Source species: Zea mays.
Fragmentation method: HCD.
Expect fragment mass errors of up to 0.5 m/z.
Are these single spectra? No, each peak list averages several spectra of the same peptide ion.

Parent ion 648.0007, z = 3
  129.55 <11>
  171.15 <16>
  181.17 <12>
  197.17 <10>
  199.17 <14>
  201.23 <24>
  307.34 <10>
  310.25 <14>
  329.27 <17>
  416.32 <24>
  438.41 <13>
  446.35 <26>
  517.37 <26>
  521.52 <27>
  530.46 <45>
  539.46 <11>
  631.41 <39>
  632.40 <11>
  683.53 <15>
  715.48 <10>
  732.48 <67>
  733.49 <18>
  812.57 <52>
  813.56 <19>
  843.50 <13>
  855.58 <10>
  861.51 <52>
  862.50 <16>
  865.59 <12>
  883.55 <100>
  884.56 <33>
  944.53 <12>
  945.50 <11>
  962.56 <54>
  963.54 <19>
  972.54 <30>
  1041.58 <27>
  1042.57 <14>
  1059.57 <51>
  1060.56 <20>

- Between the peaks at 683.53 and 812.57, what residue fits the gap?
  Between the peaks lies a gap of 129.04, matching glutamate (E), for which the residue mass is 129.04.

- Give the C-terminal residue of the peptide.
  Arginine, R.

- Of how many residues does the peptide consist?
  Number of residues: 19.

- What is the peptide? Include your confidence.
  KPVLTSGEAPTETNTSGPR
Reliability: near certain, 99%

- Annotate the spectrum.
  * 329.27 = y3
* 416.32 = y4
* 517.37 = y5
* 631.41 = y6
* 732.48 = y7
* 861.51 = y8
* 962.56 = y9
* 1059.57 = y10
* 530.46 = y10 2+
* 438.41 = b4
* 539.46 = b5
* 683.53 = b7
* 812.57 = b8
* 883.55 = b9
* 715.48 = y7-NH3
* 843.50 = y8-H2O
* 944.53 = y9-H2O
* 1041.58 = y10-H2O
* 307.34 = b3-H2O
* 865.59 = b9-H2O
* 521.52 = y10-H2O 2+ or b5-H2O
* 632.40 = y6 13C
* 733.49 = y7 13C
* 813.56 = b8 13C
* 862.50 = y8 13C
* 963.54 = y9 13C
* 1042.57 = y10-H2O 13C
* 1060.56 = y10 13C